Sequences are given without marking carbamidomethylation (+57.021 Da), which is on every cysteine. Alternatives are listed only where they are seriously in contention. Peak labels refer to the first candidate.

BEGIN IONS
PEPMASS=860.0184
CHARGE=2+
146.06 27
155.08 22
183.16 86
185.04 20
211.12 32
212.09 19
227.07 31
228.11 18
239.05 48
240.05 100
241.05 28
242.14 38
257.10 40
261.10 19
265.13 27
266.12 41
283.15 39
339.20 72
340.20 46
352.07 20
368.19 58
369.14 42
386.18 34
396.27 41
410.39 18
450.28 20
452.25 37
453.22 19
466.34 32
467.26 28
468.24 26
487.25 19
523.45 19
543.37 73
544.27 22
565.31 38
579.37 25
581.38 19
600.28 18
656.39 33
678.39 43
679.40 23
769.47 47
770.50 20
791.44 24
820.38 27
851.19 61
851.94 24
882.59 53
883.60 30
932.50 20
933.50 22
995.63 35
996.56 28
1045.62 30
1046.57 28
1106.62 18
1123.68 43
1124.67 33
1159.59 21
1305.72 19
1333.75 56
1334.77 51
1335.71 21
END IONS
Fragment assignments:
ion	m/z
y1	155.08
b2-H2O	239.05
b2-NH3	240.05
b2	257.10
y2-H2O	265.13
y2	283.15
b3-H2O	368.19
b3	386.18
y3	396.27
y4	543.37
y4 isotope	544.27
b5-NH3	579.37
y5	656.39
y6	769.47
y6 isotope	770.50
b7-NH3	820.38
parent-H2O++	851.19
y7	882.59
y7 isotope	883.60
b8-H2O	932.50
b8-NH3	933.50
y8	995.63
y8 isotope	996.56
b9-H2O	1045.62
y9-NH3	1106.62
y9	1123.68
y9 isotope	1124.67
b10-NH3	1159.59
b11-H2O	1305.72
y11	1333.75
y11 isotope	1334.77
Hits:
1) QQEPIQILLIFLQK(+8), high, 99%
Modifications: a heavy SILAC label on K14
Elemental formula: C75[13C]6H135N17[15N]2O21
Matched intensity: 54%
Species: Homo sapiens
Neutral mass: 1718.022 Da

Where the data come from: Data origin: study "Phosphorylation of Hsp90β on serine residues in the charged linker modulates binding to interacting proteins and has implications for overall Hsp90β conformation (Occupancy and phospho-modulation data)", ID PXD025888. The sample derives from Homo sapiens. Spectra from Orbitrap Fusion. Fragment masses are of low resolution, good to about 0.5 m/z.